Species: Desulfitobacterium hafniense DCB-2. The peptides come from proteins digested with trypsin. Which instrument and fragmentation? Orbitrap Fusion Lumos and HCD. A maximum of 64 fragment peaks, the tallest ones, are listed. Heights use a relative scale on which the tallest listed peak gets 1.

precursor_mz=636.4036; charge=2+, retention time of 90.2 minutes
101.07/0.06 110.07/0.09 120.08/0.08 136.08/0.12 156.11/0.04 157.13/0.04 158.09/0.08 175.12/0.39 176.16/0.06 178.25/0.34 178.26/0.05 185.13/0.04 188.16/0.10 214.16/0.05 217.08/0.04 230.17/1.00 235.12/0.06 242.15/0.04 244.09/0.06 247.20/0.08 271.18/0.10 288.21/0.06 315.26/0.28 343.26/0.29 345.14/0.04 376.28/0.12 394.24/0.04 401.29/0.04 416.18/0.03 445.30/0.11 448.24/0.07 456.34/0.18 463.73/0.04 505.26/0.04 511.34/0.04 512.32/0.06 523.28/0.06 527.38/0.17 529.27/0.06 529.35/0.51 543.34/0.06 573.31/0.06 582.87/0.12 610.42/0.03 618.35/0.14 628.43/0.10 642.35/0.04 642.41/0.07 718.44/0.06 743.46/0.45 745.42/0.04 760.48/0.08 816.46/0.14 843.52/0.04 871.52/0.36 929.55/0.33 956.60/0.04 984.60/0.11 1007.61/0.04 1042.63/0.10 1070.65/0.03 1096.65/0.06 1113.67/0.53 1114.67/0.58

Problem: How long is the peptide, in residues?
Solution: Residue count: 9.

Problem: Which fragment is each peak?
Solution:
  175.12 y1 +R
  288.21 y2 +I
  401.29 y3 +I
  529.35 y4 +Q
  745.42 y6 +TD
  816.46 y7 +A
  929.55 y8 +L
  343.26 b1 +(+229.16)-I
  456.34 b2 +L
  527.38 b3 +A
  628.43 b4 +T
  743.46 b5 +D
  871.52 b6 +Q
  984.60 b7 +I
  158.09 y1-NH3
  271.18 y2-NH3
  511.34 y4-H2O
  512.32 y4-NH3
  610.42 b4-H2O
  315.26 a1
  843.52 a6
  956.60 a7
  157.13 internal LA-CO
  185.13 internal LA
  214.16 internal QI-CO
  217.08 internal TD
  242.15 internal QI
  244.09 internal DQ
  345.14 internal TDQ
  416.18 internal ATDQ
  101.07 imm Q
  230.17 tag ion

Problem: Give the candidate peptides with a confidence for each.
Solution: (+229.16)-ILATDQIIR
Match probability: 99%
Could also be: none in contention

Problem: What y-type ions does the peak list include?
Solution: y1, y2, y3, y4, y6, y7 and y8.